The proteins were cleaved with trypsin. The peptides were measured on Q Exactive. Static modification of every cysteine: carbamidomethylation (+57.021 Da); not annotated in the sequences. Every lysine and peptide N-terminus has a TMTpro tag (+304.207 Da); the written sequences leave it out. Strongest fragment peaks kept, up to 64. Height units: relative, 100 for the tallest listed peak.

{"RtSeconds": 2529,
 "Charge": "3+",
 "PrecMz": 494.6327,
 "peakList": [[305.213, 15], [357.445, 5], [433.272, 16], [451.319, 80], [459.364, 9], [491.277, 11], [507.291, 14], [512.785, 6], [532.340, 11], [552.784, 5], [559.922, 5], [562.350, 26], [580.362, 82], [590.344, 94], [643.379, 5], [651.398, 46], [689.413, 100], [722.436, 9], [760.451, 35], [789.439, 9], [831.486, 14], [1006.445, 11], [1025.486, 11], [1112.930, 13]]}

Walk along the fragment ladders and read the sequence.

The 3+ precursor at m/z 494.6327 corresponds to a neutral mass of 1480.876 Da.

y ions: C-terminus first, starting mass water plus a proton (19.018):
y1 451.319: +432.301 = K(+304.21)
y2 580.362: +129.043 = E
y3 651.398: +71.036 = A
y4 722.436: +71.038 = A
Intact peptide (MH+) less the final y ion: 759.45 = an unassigned stretch

From the N-terminus, the b series, with one proton (1.007) as its origin:
b 491.277: +490.270 = a gap that may be W, or A + D, or E + G, after taking off the terminal +304.21 (this step gives no order)
b 590.344: +99.067 = V
b 689.413: +99.069 = V
b 760.451: +71.038 = A
b 831.486: +71.035 = A
From the end of the b ladder to the whole peptide (MH+, less water): 632.39 = an unassigned stretch

From these steps alone: <490.270>VVAAAEK.

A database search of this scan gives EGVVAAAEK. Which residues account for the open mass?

The gap of 490.270 is [+304.2071]-EG, calculated 490.271.
Whole peptide: calculated 1480.875 Da, measured 1480.876.

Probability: 0.99
What each peak is: whole tag (305.21), y1 (451.32), b2 (491.28), a3 (562.35), y2 (580.36), b3 (590.34), y3 (651.40), b4 (689.41), y4 (722.44), b5 (760.45), b6 (831.49)